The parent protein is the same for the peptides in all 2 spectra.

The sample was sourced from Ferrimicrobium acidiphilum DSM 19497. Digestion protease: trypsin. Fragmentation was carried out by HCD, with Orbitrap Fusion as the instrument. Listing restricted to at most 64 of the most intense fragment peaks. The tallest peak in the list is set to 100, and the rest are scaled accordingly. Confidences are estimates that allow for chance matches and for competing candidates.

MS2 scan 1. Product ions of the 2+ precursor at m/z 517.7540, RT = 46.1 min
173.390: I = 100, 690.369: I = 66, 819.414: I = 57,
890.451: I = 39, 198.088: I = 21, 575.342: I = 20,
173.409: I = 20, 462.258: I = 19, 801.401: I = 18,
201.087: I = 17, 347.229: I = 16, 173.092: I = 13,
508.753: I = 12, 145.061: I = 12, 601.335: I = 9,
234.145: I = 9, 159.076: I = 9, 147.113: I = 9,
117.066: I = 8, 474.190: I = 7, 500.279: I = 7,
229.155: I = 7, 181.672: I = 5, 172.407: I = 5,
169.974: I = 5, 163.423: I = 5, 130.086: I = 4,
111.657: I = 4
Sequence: GSAEDIDLSK (99%)
Labelled peaks: 117.066 is a2, 130.086 is y1-NH3, 145.061 is b2, 147.113 is y1, 159.076 is int SA, 173.092 is int AE-CO, 198.088 is b3-H2O, 201.087 is int AE, 234.145 is y2, 347.229 is y3, 462.258 is y4, 508.753 is p-H2O²⁺, 575.342 is y5, 690.369 is y6, 801.401 is y7-H2O, 819.414 is y7, 890.451 is y8

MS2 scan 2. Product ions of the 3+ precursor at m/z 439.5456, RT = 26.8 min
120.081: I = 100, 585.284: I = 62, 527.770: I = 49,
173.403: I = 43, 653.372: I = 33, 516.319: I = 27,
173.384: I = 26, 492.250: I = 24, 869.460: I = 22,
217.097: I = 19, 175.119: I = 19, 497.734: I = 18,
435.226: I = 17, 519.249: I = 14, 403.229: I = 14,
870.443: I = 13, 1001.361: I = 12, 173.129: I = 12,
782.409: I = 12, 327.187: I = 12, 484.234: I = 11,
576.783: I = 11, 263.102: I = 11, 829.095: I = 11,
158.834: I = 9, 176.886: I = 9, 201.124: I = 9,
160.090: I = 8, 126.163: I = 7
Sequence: FDANSEHLLDR (99%)
Labelled peaks: 120.081 is immonium F, 175.119 is y1, 263.102 is b2, 327.187 is y5²⁺, 403.229 is y3, 435.226 is y7²⁺, 492.250 is y8²⁺, 516.319 is y4, 519.249 is y9-NH3²⁺, 527.770 is y9²⁺, 585.284 is y10²⁺, 653.372 is y5, 782.409 is y6, 869.460 is y7

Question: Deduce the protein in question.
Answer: Isoleucine--tRNA ligase (ileS, A0A0D8FWJ5).

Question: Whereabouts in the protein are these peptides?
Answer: FDANSEHLLDR (699-709), GSAEDIDLSK (762-771).

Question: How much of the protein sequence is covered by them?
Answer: 21 of 1070 residues (2%).